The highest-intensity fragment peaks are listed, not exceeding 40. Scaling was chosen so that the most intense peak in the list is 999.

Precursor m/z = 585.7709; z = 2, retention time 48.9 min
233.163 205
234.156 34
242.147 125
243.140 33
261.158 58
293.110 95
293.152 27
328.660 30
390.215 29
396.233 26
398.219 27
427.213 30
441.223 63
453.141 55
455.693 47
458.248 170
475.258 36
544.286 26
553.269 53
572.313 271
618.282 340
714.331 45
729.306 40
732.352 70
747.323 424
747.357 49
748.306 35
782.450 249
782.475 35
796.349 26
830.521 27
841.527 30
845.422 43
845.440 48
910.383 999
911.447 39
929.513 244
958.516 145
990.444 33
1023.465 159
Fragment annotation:
233.163,a2
261.158,b2
293.110,internal YE
396.233,a3
441.223,y3-NH3
453.141,internal YEC[Carbamidomethyl]
455.693,y6^2
458.248,y3
553.269,b4
618.282,y4
729.306,y5-H2O
747.323,y5
910.383,y6
1023.465,y7
Possible peptides: {"FLYEC[Carbamidomethyl]PWR": "99%"}
Formula: C56H75N13O13S
Theoretical neutral mass: 1169.5328 Da
Precursor error: -4.7 ppm
Intensity explained: 60%
Backbone bonds with an ion: 5 of 7
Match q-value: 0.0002
Protein: Pyruvate carboxylase, mitochondrial (PC, P11498)
Residues: 618-625
Measured neutral mass: 1169.527 Da

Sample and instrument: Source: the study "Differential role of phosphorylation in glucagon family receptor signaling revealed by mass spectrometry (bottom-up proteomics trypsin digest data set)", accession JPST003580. Organism(s): Homo sapiens. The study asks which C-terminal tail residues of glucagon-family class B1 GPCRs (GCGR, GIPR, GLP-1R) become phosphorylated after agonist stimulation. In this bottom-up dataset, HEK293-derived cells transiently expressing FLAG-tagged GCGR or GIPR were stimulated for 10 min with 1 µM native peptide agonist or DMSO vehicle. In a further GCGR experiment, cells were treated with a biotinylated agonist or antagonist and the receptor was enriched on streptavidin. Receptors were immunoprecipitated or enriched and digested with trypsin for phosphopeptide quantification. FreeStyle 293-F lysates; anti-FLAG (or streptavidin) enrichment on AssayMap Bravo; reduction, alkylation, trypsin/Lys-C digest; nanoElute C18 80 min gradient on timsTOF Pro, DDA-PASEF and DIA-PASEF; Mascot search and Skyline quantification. Sample conditions: strain: FreeStyle 293-F; material: cells; treatment: vehicle (DMSO); time: 10 min. Digested with trypsin.